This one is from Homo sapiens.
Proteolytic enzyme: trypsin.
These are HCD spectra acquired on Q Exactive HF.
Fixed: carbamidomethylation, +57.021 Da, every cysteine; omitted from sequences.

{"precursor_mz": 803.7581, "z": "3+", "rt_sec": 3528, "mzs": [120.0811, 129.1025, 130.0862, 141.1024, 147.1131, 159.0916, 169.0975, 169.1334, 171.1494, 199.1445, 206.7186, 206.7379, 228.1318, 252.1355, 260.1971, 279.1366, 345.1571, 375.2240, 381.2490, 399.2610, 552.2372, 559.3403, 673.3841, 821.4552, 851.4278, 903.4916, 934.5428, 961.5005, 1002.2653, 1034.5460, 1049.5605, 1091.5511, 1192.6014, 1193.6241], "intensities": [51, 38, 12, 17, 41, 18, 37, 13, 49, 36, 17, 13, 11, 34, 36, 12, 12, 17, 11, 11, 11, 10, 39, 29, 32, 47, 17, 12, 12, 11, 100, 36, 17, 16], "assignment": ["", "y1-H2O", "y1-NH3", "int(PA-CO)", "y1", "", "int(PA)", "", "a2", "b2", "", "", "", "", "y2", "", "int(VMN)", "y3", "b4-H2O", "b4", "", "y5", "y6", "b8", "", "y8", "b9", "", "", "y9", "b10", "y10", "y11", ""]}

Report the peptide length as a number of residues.
Length: 23 residues.

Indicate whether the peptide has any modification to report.
Negative.

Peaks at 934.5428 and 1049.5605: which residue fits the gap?
gap=115.0177; residue=aspartate (D); residue mass=115.0269

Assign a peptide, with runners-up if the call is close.
VVVTVHGEIDPATGMVMNLADLK (prob. 0.99)